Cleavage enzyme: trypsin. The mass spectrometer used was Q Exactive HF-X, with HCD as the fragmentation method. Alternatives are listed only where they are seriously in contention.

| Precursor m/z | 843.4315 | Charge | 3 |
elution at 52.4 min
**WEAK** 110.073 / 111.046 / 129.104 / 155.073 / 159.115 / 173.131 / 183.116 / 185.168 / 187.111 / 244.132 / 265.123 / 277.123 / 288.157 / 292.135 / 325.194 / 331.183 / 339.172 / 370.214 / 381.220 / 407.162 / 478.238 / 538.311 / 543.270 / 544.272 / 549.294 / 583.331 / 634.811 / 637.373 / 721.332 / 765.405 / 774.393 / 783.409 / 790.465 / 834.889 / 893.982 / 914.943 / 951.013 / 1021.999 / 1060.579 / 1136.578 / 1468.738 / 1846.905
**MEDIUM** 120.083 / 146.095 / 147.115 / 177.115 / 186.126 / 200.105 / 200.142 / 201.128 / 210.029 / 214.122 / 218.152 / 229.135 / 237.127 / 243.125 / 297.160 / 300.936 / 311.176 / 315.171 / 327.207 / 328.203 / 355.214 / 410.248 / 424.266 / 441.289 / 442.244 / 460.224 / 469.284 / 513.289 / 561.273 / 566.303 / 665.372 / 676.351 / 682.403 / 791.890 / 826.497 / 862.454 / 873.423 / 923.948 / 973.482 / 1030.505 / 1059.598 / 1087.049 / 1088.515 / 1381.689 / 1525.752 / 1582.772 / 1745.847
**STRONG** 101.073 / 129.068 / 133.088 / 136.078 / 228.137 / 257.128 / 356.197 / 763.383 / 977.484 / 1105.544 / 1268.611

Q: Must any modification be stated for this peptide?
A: Modifications to report: none.

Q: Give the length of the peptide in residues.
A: Peptide length = 24 residues.

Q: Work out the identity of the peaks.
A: 147.115: y1 +K; 218.152: y2 +A; 355.214: y3 +H; 442.244: y4 +S; 513.289: y5 +A; 676.351: y6 +Y; 763.383: y7 +S; 862.454: y8 +V; 977.484: y9 +D; 1105.544: y10 +Q; 1268.611: y11 +Y; 634.811: y11²⁺; 1381.689: y12 +L; 1468.738: y13 +S; 1525.752: y14 +G; 1582.772: y15 +G; 791.890: y15²⁺; 1745.847: y16 +Y; 873.423: y16²⁺; 923.948: y17²⁺ +T; 973.482: y18²⁺ +V; 1030.505: y19²⁺ +N; 1087.049: y20²⁺ +I; 1136.578: y21²⁺ +V; 129.068: b2 +GA; 257.128: b3 +Q; 356.197: b4 +V; 469.284: b5 +I; 583.331: b6 +N; 682.403: b7 +V; 129.104: y1-H2O; 200.142: y2-H2O; 201.128: y2-NH3; 1088.515: y10-NH3; 544.272: y10-H2O²⁺; 914.943: y17-H2O²⁺; 1021.999: y19-NH3²⁺; 339.172: b4-NH3; 566.303: b6-NH3; 665.372: b7-NH3; 101.073: a2; 229.135: a3; 328.203: a4; 441.289: a5; 159.115: int. VS-CO; 186.126: int. NV-CO; 187.111: int. VS; 200.105: int. AQ; 214.122: int. NV; 228.137: int. QV; 237.127: int. TY-CO; 265.123: int. TY; 292.135: int. YQ; 297.160: int. NVT-H2O; 315.171: int. NVT; 327.207: int. VIN; 407.162: int. YQD; 478.238: int. NVTY; 110.073: imm H; 136.078: imm Y

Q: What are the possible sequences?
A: {"GAQVINVTYGGSLYQDVSYASHAK": "99%"}

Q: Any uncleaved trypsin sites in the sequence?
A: It has none.

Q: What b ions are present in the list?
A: b2, b3, b4, b5, b6 and b7.